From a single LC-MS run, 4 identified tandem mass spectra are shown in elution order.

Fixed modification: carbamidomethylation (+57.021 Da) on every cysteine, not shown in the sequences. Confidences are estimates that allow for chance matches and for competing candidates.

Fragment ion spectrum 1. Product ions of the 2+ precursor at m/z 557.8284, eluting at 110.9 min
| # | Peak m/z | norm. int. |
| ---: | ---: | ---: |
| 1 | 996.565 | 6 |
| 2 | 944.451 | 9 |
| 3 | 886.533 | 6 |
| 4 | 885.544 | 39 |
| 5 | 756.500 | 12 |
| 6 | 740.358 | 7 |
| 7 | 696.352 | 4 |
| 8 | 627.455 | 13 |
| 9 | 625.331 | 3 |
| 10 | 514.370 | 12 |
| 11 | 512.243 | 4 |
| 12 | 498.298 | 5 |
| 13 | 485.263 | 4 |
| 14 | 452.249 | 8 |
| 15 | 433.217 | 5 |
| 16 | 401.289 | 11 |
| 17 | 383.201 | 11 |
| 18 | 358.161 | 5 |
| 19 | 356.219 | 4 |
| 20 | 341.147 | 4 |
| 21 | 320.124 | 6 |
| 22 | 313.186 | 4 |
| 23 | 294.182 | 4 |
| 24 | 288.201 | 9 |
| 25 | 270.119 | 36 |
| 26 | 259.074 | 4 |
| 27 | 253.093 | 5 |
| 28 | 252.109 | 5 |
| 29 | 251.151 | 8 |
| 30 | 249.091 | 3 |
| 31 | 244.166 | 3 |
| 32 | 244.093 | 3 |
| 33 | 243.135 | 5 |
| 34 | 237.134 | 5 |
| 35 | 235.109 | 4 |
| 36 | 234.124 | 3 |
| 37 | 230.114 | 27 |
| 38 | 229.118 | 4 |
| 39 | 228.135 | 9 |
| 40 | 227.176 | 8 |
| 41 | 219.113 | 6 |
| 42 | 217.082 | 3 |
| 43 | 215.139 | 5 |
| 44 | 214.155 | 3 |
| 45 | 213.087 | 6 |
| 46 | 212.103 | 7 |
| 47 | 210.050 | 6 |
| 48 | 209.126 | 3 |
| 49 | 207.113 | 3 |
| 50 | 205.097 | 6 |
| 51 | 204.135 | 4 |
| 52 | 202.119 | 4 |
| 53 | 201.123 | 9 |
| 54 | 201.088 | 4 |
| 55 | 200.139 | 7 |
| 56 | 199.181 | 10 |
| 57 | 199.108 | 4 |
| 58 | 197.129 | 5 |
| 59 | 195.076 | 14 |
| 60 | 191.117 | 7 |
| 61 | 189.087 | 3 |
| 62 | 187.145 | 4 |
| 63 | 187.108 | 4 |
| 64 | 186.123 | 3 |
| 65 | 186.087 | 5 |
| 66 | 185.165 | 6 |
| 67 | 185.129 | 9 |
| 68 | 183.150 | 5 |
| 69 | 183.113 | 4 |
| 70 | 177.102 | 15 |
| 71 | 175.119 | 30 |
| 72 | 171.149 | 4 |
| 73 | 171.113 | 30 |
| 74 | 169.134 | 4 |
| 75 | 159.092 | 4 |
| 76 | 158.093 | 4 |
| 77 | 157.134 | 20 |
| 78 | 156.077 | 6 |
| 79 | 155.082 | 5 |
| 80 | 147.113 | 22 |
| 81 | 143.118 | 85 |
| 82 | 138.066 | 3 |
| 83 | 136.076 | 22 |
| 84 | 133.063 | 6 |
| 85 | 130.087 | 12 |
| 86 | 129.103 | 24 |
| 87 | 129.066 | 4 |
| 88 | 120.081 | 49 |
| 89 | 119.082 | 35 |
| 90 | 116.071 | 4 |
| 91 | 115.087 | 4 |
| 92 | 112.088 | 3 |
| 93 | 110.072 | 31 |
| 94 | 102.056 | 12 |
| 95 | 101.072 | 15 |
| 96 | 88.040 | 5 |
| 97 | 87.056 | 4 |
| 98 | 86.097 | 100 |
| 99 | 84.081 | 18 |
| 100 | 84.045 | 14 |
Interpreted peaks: y1 175.119 | y2 288.201 | y3 401.289 | y4 514.370 | y5 627.455 | y6 756.500 | y7 885.544 | b2 230.114 | y1-NH3 158.093 | y8-NH3 996.565 | y8-H2O++ 498.298 | b2-H2O 212.103 | b2-NH3 213.087 | b3-H2O 341.147 | b6-H2O 696.352 | a2 202.119 | internal ELL 356.219 | internal EELL 485.263 | E-H2O immonium 84.045 | L/I immonium 86.097 | Q immonium 101.072 | E immonium 102.056 | R-NH3 immonium 112.088
Hits:
1. TQEELLILR (0.99)
Chemical formula: C49H87N13O16
Intensity explained: 32%
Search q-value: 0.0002
Taxon: Caenorhabditis elegans

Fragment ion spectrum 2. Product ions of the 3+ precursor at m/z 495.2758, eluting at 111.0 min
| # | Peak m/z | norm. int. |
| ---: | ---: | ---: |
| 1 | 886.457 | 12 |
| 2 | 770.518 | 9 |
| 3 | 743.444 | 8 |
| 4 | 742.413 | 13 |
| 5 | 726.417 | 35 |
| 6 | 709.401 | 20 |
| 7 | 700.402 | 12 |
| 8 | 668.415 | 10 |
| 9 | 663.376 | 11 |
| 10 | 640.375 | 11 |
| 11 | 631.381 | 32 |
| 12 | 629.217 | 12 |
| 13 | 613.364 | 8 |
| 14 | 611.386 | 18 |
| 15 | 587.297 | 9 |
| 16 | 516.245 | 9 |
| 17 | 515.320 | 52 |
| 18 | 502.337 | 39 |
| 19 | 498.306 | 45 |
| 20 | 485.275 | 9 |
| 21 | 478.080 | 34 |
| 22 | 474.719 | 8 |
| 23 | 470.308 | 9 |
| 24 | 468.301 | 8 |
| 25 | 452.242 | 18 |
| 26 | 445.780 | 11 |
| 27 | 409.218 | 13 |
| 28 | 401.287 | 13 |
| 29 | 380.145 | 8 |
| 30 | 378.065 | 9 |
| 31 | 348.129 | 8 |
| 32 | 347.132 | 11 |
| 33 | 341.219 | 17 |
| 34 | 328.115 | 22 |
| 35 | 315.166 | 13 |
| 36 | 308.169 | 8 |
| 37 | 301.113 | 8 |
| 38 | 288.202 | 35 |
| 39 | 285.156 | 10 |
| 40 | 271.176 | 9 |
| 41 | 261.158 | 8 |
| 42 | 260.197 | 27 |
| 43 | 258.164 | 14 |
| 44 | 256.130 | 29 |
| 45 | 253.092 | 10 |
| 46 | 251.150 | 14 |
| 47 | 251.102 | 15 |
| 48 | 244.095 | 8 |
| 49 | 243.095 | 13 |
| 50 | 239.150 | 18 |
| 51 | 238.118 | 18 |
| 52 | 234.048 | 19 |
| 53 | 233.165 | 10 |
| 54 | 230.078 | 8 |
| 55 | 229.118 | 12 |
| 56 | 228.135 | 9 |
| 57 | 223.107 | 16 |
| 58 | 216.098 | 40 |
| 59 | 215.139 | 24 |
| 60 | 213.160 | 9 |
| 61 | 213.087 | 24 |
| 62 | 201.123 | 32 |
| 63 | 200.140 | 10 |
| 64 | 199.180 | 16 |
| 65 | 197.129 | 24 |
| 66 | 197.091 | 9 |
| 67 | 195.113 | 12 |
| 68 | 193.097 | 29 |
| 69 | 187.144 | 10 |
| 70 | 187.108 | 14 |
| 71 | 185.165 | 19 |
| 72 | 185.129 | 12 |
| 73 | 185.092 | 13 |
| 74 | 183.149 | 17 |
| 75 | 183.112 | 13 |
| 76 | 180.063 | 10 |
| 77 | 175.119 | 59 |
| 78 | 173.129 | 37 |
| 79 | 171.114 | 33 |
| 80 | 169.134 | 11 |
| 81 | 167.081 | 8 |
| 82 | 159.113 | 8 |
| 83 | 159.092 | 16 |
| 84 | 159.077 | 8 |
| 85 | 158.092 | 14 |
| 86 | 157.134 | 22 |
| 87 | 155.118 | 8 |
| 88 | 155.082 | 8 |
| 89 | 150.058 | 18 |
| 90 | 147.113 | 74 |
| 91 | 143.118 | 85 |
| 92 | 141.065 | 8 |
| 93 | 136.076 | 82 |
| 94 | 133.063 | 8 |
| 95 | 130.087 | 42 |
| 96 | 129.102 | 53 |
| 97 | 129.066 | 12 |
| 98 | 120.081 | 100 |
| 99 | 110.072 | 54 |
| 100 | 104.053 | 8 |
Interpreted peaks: y1 147.113 | y2 260.197 | y5 515.320 | y5++ 258.164 | y7 700.402 | y9 886.457 | b2 171.114 | b5 485.275 | y1-H2O 129.102 | y1-NH3 130.087 | y4-NH3++ 201.123 | a2 143.118 | parent++ 742.413
Hits:
1. GLSQVIADNAPSAIK (0.99)
Chemical formula: C64H110N18O22
Intensity explained: 23%
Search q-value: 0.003
Taxon: Caenorhabditis elegans
Probably co-isolated: VRIELDQETLLR [z=3] - y1 175.119 | y2 288.202 | y3 401.287 | b4 498.306 | y4 502.337 | b5 611.386 | y5 631.381 | b6 726.417

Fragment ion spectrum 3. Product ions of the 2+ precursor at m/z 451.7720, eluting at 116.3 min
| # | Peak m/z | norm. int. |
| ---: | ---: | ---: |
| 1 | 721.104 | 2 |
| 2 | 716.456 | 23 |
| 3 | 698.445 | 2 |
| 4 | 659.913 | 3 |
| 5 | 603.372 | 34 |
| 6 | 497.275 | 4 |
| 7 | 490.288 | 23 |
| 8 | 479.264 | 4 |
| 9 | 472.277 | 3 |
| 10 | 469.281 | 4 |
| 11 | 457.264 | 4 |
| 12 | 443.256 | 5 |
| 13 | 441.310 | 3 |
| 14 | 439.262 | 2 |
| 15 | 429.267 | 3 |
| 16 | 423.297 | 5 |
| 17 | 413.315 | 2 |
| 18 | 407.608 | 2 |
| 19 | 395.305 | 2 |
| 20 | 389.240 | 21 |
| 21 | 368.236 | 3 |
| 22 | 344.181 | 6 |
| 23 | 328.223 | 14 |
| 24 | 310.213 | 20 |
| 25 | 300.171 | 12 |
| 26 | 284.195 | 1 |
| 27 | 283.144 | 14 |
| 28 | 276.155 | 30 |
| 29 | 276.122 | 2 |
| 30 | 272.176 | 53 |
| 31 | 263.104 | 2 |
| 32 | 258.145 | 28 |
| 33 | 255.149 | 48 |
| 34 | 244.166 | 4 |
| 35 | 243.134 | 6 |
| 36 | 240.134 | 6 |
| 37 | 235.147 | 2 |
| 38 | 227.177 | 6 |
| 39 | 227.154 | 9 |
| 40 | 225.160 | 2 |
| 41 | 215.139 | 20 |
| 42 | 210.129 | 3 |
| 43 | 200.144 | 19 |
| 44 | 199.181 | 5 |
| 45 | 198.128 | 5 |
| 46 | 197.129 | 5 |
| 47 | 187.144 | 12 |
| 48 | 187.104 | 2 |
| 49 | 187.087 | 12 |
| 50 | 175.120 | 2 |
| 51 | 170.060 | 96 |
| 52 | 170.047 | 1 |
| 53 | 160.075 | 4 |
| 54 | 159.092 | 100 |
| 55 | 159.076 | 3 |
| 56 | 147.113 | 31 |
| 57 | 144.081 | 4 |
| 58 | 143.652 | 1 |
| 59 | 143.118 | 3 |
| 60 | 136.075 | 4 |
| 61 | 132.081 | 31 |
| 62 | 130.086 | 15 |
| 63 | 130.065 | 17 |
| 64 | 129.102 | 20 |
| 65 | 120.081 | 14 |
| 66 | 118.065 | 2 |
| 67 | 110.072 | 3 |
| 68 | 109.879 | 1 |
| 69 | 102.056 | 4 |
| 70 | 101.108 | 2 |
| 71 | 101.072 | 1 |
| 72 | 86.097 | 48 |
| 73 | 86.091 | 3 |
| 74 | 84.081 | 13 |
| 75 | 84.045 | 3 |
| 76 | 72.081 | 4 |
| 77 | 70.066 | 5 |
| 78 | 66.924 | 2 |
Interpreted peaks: y1 147.113 | y2 276.155 | y3 389.240 | y4 490.288 | y5 603.372 | y6 716.456 | b2 300.171 | y1-H2O 129.102 | y1-NH3 130.086 | y2-H2O 258.145 | y4-H2O 472.277 | y6-H2O 698.445 | a2 272.176 | parent-NH3++ 443.256 | internal IT-CO 187.144 | internal IT-H2O 197.129 | internal LI-CO 199.181 | internal IT 215.139 | internal LI 227.177 | internal IE 243.134 | internal LIT-H2O 310.213 | internal LIT 328.223 | internal TIE 344.181 | internal LITI 441.310 | internal ITIE 457.264 | E-H2O immonium 84.045 | K-NH3 immonium 84.081 | L/I immonium 86.097 | K immonium 101.108 | E immonium 102.056 | W immonium 159.092
Hits:
1. WLITIEK (0.99)
Chemical formula: C44H71N9O11
Intensity explained: 61%
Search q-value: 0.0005
Taxon: Caenorhabditis elegans

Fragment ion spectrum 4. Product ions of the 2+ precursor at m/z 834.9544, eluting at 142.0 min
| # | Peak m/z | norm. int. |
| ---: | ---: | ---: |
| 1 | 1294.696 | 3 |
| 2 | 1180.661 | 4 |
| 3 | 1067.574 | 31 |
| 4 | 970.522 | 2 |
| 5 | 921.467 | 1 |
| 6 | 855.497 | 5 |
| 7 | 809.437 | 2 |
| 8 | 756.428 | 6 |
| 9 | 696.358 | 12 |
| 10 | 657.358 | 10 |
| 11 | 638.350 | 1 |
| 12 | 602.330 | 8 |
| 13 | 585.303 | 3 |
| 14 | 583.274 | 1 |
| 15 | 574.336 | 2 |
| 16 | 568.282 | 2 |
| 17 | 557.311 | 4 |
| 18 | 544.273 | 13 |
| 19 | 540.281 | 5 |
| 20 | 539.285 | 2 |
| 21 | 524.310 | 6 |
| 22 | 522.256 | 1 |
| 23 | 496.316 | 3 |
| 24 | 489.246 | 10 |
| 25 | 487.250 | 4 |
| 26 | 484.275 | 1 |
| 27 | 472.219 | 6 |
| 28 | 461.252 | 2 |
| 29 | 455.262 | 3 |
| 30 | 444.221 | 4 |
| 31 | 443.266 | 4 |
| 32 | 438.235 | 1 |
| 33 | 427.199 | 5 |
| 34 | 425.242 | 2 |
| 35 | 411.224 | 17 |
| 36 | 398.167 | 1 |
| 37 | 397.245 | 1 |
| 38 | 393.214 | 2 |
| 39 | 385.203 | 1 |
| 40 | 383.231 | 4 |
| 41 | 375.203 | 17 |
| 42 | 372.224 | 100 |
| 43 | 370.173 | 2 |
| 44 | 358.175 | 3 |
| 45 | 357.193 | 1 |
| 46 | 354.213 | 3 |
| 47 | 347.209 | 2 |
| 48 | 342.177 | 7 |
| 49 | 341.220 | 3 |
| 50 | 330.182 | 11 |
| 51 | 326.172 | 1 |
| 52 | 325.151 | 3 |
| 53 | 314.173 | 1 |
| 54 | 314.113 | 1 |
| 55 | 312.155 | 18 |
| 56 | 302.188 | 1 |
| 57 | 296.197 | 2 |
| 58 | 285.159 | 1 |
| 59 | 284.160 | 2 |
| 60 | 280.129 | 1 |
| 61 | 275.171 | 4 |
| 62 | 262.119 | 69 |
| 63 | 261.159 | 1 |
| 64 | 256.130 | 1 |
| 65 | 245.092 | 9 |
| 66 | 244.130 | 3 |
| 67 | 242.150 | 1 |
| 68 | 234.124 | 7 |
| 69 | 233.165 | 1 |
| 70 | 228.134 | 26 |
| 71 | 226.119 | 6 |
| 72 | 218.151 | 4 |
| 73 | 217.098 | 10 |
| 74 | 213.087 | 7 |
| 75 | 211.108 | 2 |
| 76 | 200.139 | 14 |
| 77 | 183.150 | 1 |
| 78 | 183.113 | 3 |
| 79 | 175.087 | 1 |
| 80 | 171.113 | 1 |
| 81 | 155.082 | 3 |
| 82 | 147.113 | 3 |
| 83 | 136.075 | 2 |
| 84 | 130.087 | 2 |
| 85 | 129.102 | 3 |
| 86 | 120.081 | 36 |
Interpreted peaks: y1 147.113 | y2 218.151 | y3 275.171 | y4 372.224 | y5 487.250 | y6 544.273 | y7 657.358 | y8 756.428 | y9 855.497 | y10 970.522 | y11 1067.574 | y12 1180.661 | y13 1294.696 | b2 262.119 | b3 375.203 | b4 489.246 | b5 602.330 | y1-H2O 129.102 | y1-NH3 130.087 | y2-H2O 200.139 | y4-H2O 354.213 | b2-NH3 245.092 | b3-H2O 357.193 | b3-NH3 358.175 | b4-NH3 472.219 | b5-NH3 585.303 | a2 234.124 | a3 347.209 | a4 461.252 | a5 574.336 | internal PG 155.082 | internal IG 171.113 | internal PD 213.087 | internal PGA 226.119 | internal NI 228.134 | internal PDV 312.155 | internal DVV 314.173 | internal LPD 326.172 | internal INL 341.220 | internal NIN 342.177 | internal PDVV 411.224 | internal LPDV 425.242 | internal NINL 455.262 | internal PDVVI 524.310 | F immonium 120.081
Hits:
1. FNINLPDVVIGDPGAK (0.99)
Chemical formula: C76H121N19O23
Intensity explained: 82%
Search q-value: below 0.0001
Taxon: Caenorhabditis elegans

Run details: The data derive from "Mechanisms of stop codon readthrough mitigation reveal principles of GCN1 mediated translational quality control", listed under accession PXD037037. The study covers Caenorhabditis elegans and Homo sapiens. Digestion protease: trypsin. Measured on Q Exactive HF (HCD).